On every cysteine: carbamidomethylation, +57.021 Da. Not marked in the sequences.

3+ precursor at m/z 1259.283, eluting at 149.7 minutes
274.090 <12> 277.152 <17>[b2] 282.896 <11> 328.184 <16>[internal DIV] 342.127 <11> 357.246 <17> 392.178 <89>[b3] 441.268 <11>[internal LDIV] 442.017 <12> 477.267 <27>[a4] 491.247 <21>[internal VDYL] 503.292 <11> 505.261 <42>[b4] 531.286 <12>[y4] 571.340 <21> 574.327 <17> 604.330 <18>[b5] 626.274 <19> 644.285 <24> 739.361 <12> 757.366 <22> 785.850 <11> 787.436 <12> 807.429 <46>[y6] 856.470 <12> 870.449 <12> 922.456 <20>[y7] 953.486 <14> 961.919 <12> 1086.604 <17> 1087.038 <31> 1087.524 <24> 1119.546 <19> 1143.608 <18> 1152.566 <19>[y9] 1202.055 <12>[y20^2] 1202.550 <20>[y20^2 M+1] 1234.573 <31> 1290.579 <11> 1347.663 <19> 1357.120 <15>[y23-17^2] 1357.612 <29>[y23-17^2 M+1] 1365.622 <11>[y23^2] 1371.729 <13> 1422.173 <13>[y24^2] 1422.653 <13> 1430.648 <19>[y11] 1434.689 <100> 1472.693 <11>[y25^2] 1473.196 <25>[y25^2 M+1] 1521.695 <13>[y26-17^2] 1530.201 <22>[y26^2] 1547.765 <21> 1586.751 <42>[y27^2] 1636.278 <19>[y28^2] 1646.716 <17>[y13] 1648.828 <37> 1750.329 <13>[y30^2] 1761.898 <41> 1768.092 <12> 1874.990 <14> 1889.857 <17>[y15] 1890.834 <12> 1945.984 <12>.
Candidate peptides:
* YLDIVLDTLQQASQAQVDKTDYDMVDYLNELR [0.99]
Chemical formula: C165H259N41O58S | Calculated monoisotopic mass: 3774.8298 Da | Bonds covered: 16 of 31 | Source protein: Karyopherin (importin) beta 1 (KPNB1, A0A671W630) | Observed mass: 3774.827 Da | Residues whose order the peaks leave open: Y1-L2, Q10-A12, S13-V17, D18-K19, T20-D21, Y22-D23, M24-V25, Y27-L28, N29-R32
Looks chimeric with: DELGASAILTISLDNSMGGVATQVR, 2+, precursor 1259.65. Ions: y4 503.29, y5 574.33, b7 644.29, b8 757.37, y8 787.44, b9 870.45, y11 1119.55, y12 1234.57, y13 1347.66, y14 1434.69, y15 1547.77, y16 1648.83, y17 1761.90, y18 1874.99

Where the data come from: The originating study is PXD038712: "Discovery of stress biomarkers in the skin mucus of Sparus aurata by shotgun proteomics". The sample was obtained from Sparus aurata. The sample: material: skin mucus; treatment: hypoxia. Enzyme used for proteolysis: trypsin. The mass spectrometer used for acquisition was Q Exactive.